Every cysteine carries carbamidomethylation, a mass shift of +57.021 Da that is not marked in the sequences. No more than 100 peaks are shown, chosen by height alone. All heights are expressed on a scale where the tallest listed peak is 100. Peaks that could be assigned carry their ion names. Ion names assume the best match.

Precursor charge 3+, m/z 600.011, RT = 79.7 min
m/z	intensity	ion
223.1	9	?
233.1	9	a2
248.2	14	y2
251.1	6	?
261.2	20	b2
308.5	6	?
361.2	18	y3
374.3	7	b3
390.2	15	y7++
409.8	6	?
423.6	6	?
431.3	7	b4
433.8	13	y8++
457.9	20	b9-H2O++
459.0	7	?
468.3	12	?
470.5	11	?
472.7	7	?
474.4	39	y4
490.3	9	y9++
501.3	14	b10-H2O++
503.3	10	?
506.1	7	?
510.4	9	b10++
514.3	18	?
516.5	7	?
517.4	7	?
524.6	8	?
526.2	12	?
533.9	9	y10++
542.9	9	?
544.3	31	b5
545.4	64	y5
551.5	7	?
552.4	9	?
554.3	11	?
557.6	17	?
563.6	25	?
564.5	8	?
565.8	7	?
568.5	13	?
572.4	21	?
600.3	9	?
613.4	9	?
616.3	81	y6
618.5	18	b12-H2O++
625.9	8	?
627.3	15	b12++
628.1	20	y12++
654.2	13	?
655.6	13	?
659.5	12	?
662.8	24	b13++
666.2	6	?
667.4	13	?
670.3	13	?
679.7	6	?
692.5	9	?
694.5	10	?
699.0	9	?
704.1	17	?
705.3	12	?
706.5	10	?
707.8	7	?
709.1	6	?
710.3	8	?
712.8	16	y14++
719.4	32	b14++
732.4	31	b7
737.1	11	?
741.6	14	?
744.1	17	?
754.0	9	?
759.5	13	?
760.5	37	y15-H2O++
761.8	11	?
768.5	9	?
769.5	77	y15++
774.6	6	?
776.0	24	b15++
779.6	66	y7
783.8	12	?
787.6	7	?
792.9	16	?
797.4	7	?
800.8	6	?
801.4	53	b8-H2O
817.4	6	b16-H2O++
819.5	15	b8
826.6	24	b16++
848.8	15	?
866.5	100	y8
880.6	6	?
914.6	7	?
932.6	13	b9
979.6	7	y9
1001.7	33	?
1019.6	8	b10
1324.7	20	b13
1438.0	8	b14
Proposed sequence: IFLGLGMSISYAALLTK - confident
PTMs: none; Molecular formula: C85H140N18O22S; Monoisotopic mass: 1797.0110 Da; Bonds covered: 14 of 16; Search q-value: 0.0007

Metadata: The study's record names Mus musculus and Rattus norvegicus. The sample: material: brain membrane fraction; treatment: affinity purification with anti-GRM4; method: Orbitrap Elite, CID top10. Digestion: trypsin. The fragmentation method was CID. Expect fragment mass errors of up to 0.5 m/z.